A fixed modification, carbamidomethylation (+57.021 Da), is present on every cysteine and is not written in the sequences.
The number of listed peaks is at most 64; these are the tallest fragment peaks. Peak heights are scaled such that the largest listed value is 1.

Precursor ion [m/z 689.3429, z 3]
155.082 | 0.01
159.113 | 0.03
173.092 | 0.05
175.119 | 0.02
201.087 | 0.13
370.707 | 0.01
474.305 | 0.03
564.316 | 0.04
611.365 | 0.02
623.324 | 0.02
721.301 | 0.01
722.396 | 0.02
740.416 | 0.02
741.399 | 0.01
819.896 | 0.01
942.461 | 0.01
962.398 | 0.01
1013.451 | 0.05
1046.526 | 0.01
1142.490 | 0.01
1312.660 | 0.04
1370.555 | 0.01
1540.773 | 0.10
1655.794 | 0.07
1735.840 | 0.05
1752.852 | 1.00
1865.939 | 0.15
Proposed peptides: {"AELPDIDRDVSDEHSIVR": "very high, 99%"}
Modified residues: none
Formula: C86H140N26O33
Calculated monoisotopic mass: 2065.0076 Da
Explained intensity: 88%
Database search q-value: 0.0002
Stretches of unproven order: A1-E2, I6-D7, R8-V10, S11-D12, S15-V17
Peaks accounted for:
| m/z | ion |
|---|---|
| 1752.85 | y15 |
| 1865.94 | y16 |
| 201.09 | b2 |
| 1540.77 | y13 |
| 1655.79 | y14 |
| 1735.84 | y15-NH3 |
| 173.09 | a2 |
| 1312.66 | y11 |
| 474.31 | y4 |
| 611.37 | y5 |
| 722.40 | y6-H2O |
| 175.12 | y1 |
| 942.46 | y8 |
| 819.90 | y14-NH3 2+ |
| 370.71 | y6 2+ |

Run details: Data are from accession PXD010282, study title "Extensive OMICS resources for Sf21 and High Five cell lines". The study covers Spodoptera frugiperda and Trichoplusia ni. Digestion was done with trypsin. Processing: isotope clusters collapsed and converted to charge 1; other peaks left as measured.